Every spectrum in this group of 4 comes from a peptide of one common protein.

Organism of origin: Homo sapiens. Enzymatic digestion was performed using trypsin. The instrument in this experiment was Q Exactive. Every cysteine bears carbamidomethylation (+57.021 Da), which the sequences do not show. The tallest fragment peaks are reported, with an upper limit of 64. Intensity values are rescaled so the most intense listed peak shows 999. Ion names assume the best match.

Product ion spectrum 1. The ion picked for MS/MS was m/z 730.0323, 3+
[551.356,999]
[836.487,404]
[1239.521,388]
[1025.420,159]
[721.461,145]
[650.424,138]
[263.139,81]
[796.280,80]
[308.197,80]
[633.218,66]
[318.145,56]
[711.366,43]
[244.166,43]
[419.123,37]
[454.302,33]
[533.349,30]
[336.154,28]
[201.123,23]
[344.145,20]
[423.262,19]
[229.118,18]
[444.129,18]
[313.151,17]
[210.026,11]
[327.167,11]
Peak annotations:
y2	244.166
y4	454.302
y5	551.356
y6	650.424
y7	721.461
y8	836.487
b2	201.123
b9	1025.420
b11	1239.521
b4-H2O	327.167
internal-EV	229.118
internal-VY	263.139
internal-PPL	308.197
internal-EVD	344.145
internal-CEE	419.123
Likeliest peptide: LSGSVYCEEVDIDAVPPLPK
Reliability: secure, 99%
Other candidates: none found

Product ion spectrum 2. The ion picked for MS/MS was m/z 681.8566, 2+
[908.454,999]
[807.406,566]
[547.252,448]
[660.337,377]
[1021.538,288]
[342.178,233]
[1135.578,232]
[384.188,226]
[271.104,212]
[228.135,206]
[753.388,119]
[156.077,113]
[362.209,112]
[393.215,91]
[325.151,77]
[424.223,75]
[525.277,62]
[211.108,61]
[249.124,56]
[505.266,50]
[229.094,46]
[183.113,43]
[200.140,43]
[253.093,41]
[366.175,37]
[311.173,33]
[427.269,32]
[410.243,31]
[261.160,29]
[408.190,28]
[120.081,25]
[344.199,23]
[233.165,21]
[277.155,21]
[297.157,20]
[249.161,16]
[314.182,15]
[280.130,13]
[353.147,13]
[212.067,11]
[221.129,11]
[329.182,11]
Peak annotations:
y1	156.077
y2	271.104
y3	384.188
y4	547.252
y5	660.337
y6	807.406
y7	908.454
y8	1021.538
y9	1135.578
b2	228.135
b3	342.178
y2-H2O	253.093
y3-H2O	366.175
b2-NH3	211.108
b3-NH3	325.151
a2	200.140
a3	314.182
internal-TF-CO	221.129
internal-NN	229.094
internal-FL-CO	233.165
internal-TF	249.124
internal-LY-CO	249.161
internal-FL	261.160
internal-LY	277.155
internal-NLT-H2O	311.173
internal-NLT	329.182
internal-LTF-H2O	344.199
internal-LTF	362.209
internal-FLY	424.223
internal-LYLD	505.266
imm(F)	120.081
Likeliest peptide: LNNLTFLYLDH
Reliability: secure, 99%
Other candidates: none found

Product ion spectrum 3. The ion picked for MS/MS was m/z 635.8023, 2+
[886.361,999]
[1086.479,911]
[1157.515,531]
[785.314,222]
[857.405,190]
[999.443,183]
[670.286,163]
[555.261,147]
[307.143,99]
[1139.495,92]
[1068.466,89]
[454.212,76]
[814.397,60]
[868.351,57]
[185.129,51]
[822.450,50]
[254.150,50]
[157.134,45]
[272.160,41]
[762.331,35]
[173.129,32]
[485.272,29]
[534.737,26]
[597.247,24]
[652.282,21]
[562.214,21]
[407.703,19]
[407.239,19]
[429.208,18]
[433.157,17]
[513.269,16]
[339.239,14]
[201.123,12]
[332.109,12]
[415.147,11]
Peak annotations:
y2	307.143
y3	454.212
y4	555.261
y5	670.286
y6	785.314
y7	886.361
y8	999.443
y9	1086.479
y10	1157.515
b2	185.129
b3	272.160
y5-H2O	652.282
y7-H2O	868.351
y9-H2O	1068.466
y9-H2O++	534.737
y10-H2O	1139.495
b3-H2O	254.150
a2	157.134
internal-SI-CO	173.129
internal-SI	201.123
internal-TDD	332.109
internal-TDDT	433.157
Likeliest peptide: IASITDDTFCK
Reliability: secure, 99%
Other candidates: none found

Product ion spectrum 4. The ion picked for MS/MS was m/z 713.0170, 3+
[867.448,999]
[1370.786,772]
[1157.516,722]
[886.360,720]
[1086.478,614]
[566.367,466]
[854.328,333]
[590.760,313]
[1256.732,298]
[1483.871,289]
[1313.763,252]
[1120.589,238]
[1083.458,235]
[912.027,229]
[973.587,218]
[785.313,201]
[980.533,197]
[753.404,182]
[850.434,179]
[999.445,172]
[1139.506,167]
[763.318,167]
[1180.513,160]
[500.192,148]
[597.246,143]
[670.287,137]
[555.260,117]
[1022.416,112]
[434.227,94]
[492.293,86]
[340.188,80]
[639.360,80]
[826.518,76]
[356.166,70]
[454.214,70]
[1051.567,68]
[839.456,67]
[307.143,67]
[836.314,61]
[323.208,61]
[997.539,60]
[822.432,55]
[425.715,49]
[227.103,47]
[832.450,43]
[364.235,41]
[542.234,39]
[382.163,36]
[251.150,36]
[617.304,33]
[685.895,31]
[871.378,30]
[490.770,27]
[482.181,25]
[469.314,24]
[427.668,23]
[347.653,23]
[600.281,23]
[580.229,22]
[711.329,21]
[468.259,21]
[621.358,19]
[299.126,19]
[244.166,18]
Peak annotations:
y2	307.143
y3	454.214
y4	555.260
y5	670.287
y6	785.313
y7	886.360
y8	999.445
y9	1086.478
y10	1157.516
b2	251.150
b3	364.235
b4	492.293
b5	639.360
b6	753.404
b7	867.448
b7++	434.227
b8	980.533
b8++	490.770
b9	1051.567
y10-H2O	1139.506
b7-NH3++	425.715
b10-H2O	1120.589
a7	839.456
Likeliest peptide: IHLQFNNIASITDDTFCK
Reliability: secure, 99%
Other candidates: none found

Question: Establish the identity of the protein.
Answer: Mimecan (OGN, P20774).

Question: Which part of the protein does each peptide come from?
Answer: LSGSVYCEEVDIDAVPPLPK (100-119), LNNLTFLYLDH (212-222), IHLQFNNIASITDDTFCK (239-256), IASITDDTFCK (246-256).

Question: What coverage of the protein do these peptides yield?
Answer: Together they cover 49 out of 298 residues (16%).